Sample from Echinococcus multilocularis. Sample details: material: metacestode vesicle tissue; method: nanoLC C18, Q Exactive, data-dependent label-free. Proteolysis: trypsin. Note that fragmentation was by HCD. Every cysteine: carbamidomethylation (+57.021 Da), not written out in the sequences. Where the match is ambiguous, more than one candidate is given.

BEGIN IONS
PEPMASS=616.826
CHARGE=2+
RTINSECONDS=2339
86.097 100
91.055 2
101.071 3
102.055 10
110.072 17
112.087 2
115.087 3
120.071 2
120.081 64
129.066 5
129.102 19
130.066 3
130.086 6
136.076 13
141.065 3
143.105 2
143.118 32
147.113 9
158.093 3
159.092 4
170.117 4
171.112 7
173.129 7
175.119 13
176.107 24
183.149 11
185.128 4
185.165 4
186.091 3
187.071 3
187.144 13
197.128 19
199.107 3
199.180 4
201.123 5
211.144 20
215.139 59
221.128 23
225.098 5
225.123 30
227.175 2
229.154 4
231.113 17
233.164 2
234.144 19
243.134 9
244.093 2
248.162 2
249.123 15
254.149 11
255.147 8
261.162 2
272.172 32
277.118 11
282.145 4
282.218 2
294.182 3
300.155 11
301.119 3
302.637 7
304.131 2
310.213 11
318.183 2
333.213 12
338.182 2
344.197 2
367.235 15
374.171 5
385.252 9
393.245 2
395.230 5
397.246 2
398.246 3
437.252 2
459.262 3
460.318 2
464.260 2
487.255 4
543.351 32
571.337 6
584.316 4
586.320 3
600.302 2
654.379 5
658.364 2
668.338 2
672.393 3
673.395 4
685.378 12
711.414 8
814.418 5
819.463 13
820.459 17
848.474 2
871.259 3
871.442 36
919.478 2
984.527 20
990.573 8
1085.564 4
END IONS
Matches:
1. FTLGENWLPR [secure]
Modifications: none | Molecular formula: C58H85N15O15 | Theoretical neutral mass: 1231.6350 Da | Share of listed intensity explained: 38% | Bonds covered: 9 of 9 | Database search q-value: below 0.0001 | Protein: Ubiquitin carboxyl-terminal hydrolase (EmuJ_000095700, A0A087VYJ9)
What each peak is: {"86.097": "immonium L/I", "120.081": "immonium F", "871.442": "y7", "272.172": "y2", "221.128": "a2", "984.527": "y8", "231.113": "b2-H2O", "249.123": "b2", "175.119": "y1", "685.378": "y5", "102.055": "immonium E", "385.252": "y3", "255.147": "y2-NH3", "571.337": "y4", "814.418": "y6", "159.092": "immonium W", "1085.564": "y9", "158.093": "y1-NH3", "112.087": "immonium R-NH3", "344.197": "b3-H2O"}
Probably mixed in: ELGIFEPLVSK [z=2] - y1 147.113, y2 234.144, b2 243.134, b3 300.155, y3 333.213, y5 543.351, y6 672.393, y7 819.463